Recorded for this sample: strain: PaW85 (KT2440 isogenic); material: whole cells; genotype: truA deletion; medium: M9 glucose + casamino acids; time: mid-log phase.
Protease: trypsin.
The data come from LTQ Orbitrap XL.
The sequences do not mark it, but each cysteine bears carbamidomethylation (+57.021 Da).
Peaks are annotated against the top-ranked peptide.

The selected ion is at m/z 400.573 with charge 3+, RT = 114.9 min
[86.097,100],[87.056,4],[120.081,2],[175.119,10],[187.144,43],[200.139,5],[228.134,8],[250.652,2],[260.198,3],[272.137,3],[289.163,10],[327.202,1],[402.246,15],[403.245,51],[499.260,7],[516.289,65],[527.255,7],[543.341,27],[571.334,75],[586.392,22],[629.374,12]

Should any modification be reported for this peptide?
Nope.

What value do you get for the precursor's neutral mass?
1198.697 Da = 3 × (m/z − 1.00728).

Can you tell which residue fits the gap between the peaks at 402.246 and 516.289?
They sit 114.043 apart, and that matches asparagine (N) (residue mass 114.043).

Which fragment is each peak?
| m/z | ion |
|---|---|
| 86.097 | immonium L/I |
| 571.334 | b5 |
| 516.289 | y4 |
| 403.245 | b3 |
| 543.341 | a5 |
| 402.246 | y3 |
| 629.374 | y5 |
| 289.163 | y2 |
| 175.119 | y1 |
| 228.134 | IN internal |
| 499.260 | y4-NH3 |
| 200.139 | IN-CO internal |
| 87.056 | immonium N |
| 272.137 | y2-NH3 |
| 250.652 | b4^2 |
| 120.081 | immonium F |

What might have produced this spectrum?
RVFPAININR
Certainty: high, 99%

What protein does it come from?
Transcription termination factor Rho (rho, Q88CG7), residues 353 to 362.

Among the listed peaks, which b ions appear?
b3, b4 and b5.

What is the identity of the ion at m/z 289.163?
m/z: 289.163 | Ion: y2 | Description: the last 2 residues (NR), charge 1+

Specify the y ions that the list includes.
y1, y2, y3, y4 and y5.